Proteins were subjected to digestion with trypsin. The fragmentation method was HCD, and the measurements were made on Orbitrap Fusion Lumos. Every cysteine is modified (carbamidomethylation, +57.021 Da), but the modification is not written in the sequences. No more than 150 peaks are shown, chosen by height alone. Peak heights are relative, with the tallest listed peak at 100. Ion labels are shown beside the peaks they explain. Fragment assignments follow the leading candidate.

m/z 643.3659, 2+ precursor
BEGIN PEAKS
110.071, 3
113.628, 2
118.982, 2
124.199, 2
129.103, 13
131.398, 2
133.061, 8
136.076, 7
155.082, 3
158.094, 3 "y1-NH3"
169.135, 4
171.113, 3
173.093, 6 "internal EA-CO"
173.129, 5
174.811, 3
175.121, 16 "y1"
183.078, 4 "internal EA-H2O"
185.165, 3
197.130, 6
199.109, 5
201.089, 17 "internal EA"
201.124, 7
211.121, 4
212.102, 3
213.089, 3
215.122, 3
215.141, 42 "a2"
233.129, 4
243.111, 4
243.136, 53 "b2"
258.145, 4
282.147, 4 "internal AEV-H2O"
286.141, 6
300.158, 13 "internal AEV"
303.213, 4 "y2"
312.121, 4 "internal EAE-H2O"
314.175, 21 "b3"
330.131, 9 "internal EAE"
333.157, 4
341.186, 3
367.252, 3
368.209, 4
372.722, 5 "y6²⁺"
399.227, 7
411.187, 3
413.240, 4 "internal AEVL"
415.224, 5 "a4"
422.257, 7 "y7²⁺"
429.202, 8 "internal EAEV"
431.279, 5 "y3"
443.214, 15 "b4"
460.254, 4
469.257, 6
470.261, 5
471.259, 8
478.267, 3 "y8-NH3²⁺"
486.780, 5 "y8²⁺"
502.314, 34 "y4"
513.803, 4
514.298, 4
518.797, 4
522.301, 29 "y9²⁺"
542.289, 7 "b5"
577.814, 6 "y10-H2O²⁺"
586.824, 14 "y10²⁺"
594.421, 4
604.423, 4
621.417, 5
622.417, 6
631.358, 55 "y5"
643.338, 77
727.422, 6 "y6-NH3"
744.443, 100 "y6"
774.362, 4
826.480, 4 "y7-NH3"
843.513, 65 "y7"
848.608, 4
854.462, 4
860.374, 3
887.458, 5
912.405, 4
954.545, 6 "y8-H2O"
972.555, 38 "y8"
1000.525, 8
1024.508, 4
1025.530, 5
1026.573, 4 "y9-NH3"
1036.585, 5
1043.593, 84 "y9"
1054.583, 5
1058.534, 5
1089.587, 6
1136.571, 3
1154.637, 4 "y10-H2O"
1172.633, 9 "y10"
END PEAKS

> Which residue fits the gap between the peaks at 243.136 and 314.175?
The residue matching the gap of 71.039 is alanine (A), residue mass 71.037.

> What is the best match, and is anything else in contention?
- LEAEVLEAQKR (99%)

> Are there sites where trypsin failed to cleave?
1 (after K10).

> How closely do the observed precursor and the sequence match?
The calculated m/z is 643.3592, so the error is +10.5 ppm.